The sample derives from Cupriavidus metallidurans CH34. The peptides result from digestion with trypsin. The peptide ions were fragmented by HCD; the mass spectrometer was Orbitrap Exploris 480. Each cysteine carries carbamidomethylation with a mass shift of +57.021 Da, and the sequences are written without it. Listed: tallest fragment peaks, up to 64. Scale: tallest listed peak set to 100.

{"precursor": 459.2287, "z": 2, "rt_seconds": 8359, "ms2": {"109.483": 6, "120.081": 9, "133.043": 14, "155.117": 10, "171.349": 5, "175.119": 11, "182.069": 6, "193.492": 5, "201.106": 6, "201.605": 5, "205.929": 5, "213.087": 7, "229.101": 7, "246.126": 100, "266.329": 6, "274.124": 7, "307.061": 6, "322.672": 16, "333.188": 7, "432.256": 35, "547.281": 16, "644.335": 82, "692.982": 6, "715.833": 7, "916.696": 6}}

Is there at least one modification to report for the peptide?
Nope.

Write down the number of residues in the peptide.
It has 8 residues.

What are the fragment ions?
175.119	y1 +R
333.188	y3 +AS
432.256	y4 +V
547.281	y5 +D
644.335	y6 +P
322.672	y6^2
274.124	b2 +CL
133.043	a1
246.126	a2
213.087	PD internal

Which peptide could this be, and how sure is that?
CLPDVASR
Estimated probability: 99%
Not ruled out: none

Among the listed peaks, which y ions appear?
y1, y3, y4, y5 and y6.